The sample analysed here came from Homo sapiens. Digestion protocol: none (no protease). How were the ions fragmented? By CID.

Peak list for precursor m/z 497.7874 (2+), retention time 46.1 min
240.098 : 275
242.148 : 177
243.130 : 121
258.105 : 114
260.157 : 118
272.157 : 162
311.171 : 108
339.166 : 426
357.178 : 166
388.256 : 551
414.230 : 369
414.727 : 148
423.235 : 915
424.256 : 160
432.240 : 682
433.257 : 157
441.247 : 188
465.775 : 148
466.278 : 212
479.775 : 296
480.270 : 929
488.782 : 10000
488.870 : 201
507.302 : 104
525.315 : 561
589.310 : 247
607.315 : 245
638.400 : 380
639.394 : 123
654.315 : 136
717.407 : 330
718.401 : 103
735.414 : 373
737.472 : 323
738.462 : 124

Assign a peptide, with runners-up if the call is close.
#1 EQVLHKQL (0.99)

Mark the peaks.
{"240.098": "b2-H2O", "242.148": "y2-H2O", "243.130": "y2-NH3", "258.105": "b2", "260.157": "y2", "339.166": "b3-H2O", "357.178": "b3", "388.256": "y3", "423.235": "b7-H2O++", "432.240": "b7++", "488.782": "precursor-H2O++", "507.302": "y4-H2O", "525.315": "y4", "589.310": "b5-H2O", "607.315": "b5", "638.400": "y5", "717.407": "b6-H2O", "718.401": "b6-NH3", "735.414": "b6", "737.472": "y6"}

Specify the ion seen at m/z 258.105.
The peak at m/z 258.105 is the ion b2, which here means the first 2 residues (EQ), charge 1+.

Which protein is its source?
BRISC complex subunit Abraxas 2 (ABRAXAS2, Q15018), residues 109 to 116.